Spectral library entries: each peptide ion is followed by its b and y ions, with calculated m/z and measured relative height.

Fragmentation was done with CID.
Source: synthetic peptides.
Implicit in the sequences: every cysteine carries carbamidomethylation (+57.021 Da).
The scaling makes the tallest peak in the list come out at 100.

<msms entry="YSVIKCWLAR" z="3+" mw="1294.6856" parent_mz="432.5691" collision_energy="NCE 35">
<mass>175.119 246.156 251.103 350.171 353.179 359.240 376.194 417.226 463.255 469.234 473.768 523.302 525.776 545.319 566.818 705.350 833.445</mass>
<y>2 7 21 3 4 7 1 12 2 2 37 100 2 4 90 4 1</y>
<ion>"y1" "y2" "b2" "b3" "y5^2" "y3" "b6^2" "y6^2" "b4" "b7^2" "y7^2" "y8^2" "b8^2" "y4" "y9^2" "y5" "y6"</ion>
</msms>

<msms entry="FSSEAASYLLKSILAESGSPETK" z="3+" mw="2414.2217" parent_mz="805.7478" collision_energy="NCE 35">
<mass>235.108 451.182 522.219 593.257 673.862 730.404 786.946 791.430 868.477 911.993 947.512 956.436 983.031 1047.552 1091.068 1135.065</mass>
<y>1 2 3 2 5 7 11 1 20 49 75 2 63 21 100 17</y>
<ion>"b2" "b4" "b5" "b6" "y13^2" "y14^2" "y15^2" "b15^2" "y16^2" "y17^2" "y18^2" "b9" "y19^2" "y20^2" "y21^2" "b22^2"</ion>
</msms>

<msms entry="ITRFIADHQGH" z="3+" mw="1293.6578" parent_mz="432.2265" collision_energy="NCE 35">
<mass>156.077 186.124 213.098 215.139 239.611 297.125 316.200 332.644 341.157 351.719 371.240 389.186 409.232 462.720 478.216 518.309 540.770 541.791 570.301 591.294 593.243 631.393 664.280 702.430 817.457</mass>
<y>22 2 8 6 80 16 6 12 24 4 8 4 18 6 62 14 24 26 58 100 26 18 24 12 50</y>
<ion>"y1" "b3^2" "y2" "b2" "y4^2" "y5^2" "b5^2" "y6^2" "y3" "b6^2" "b3" "y7^2" "b7^2" "y8^2" "y4" "b4" "y9^2" "b9^2" "b10^2" "y10^2" "y5" "b5" "y6" "b6" "b7"</ion>
</msms>

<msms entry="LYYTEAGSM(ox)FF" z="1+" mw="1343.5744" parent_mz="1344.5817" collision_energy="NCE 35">
<mass>460.190 541.266 547.222 604.244 670.308 675.281 741.345 798.367 804.323 885.399 905.371 1032.434 1068.434 1179.503 1231.498</mass>
<y>3 1 4 9 7 57 20 11 23 26 39 64 49 100 3</y>
<ion>"y3" "b4" "y4" "y5" "b5" "y6" "b6" "b7" "y7" "b8" "y8" "b9" "y9" "b10" "y10"</ion>
</msms>

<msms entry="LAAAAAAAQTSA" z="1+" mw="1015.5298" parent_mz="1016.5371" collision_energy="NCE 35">
<mass>327.203 398.240 406.193 469.277 477.230 540.314 548.267 611.351 619.305 690.342 739.410 761.379 832.416 840.457 927.489</mass>
<y>2 4 1 17 1 35 5 47 6 5 62 5 6 100 53</y>
<ion>"b4" "b5" "y4" "b6" "y5" "b7" "y6" "b8" "y7" "y8" "b9" "y9" "y10" "b10" "b11"</ion>
</msms>

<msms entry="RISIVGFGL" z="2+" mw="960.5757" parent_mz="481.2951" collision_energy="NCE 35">
<mass>189.123 270.192 336.192 357.224 387.237 393.213 415.748 470.309 492.282 569.377 605.366 626.398 692.398 773.467 830.488</mass>
<y>44 2 12 2 17 40 39 21 20 58 2 19 2 100 32</y>
<ion>"y2" "b2" "y3" "b3" "b7^2" "y4" "b8^2" "b4" "y5" "b5" "y6" "b6" "y7" "b7" "b8"</ion>
</msms>

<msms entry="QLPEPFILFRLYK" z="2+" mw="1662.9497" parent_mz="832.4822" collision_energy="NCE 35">
<mass>310.176 423.260 579.361 598.863 712.366 726.430 759.429 768.453 839.514 952.598 1099.666 1196.719 1354.788 1422.814 1517.851</mass>
<y>1 1 3 25 100 5 10 3 8 4 1 15 1 20 1</y>
<ion>"y2" "y3" "y4" "y9^2" "b6" "y5" "b12^2" "y12^2" "y6" "y7" "y8" "y9" "b11" "y11" "b12"</ion>
</msms>

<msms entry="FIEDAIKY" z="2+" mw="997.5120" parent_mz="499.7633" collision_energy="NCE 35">
<mass>182.081 261.160 310.176 390.202 409.226 423.260 505.229 576.266 609.324 689.350 738.367 817.445 851.451</mass>
<y>19 30 20 6 5 5 2 9 15 35 100 23 4</y>
<ion>"y1" "b2" "y2" "b3" "b7^2" "y3" "b4" "b5" "y5" "b6" "y6" "b7" "y7"</ion>
</msms>

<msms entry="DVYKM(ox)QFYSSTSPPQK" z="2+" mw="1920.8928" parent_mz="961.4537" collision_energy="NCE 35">
<mass>275.171 372.224 378.166 416.214 469.277 497.746 506.261 556.309 571.280 589.763 633.279 635.309 653.296 657.357 683.803 708.827 727.319 744.389 772.874 775.845 781.355 824.372 831.421 854.406 888.401 903.940 928.423 994.484 1091.487 1141.552 1178.519 1265.551 1269.611 1366.598 1416.646 1453.630 1544.741 1550.683 1647.736 1775.795</mass>
<y>3 9 7 2 100 3 8 26 8 5 2 11 14 11 2 6 5 25 42 11 17 4 82 83 16 64 53 84 22 57 18 5 57 11 79 65 6 2 3 3</y>
<ion>"y2" "y3" "b3" "y8^2" "y4" "y9^2" "b4" "y5" "y10^2" "b9^2" "b10^2" "y11^2" "b5" "y6" "b11^2" "y12^2" "b12^2" "y7" "y13^2" "b13^2" "b6" "b14^2" "y8" "y14^2" "b15^2" "y15^2" "b7" "y9" "b8" "y10" "b9" "b10" "y11" "b11" "y12" "b12" "y13" "b13" "b14" "b15"</ion>
</msms>

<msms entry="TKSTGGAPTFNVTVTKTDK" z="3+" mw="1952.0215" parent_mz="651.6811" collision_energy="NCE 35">
<mass>230.150 317.182 363.187 396.727 418.230 446.261 475.251 491.282 503.282 532.273 576.817 581.299 592.330 603.310 627.340 631.822 675.867 691.398 711.385 731.880 739.896 768.407 792.446 795.928 801.410 818.931 846.452 862.447 891.515 903.965 948.479 1005.557 1062.521 1161.590 1350.726</mass>
<y>9 2 2 4 1 2 1 2 5 6 4 6 10 8 2 4 11 10 5 9 11 11 31 1 5 22 4 100 5 14 4 5 4 1 4</y>
<ion>"b2" "b3" "y3" "y7^2" "b4" "y8^2" "b5" "y4" "y9^2" "b6" "y10^2" "b12^2" "y5" "b7" "y11^2" "b13^2" "y12^2" "y6" "y13^2" "b15^2" "y14^2" "y15^2" "y7" "b16^2" "b9" "y16^2" "b17^2" "y17^2" "y8" "b18^2" "b10" "y9" "b11" "b12" "y12"</ion>
</msms>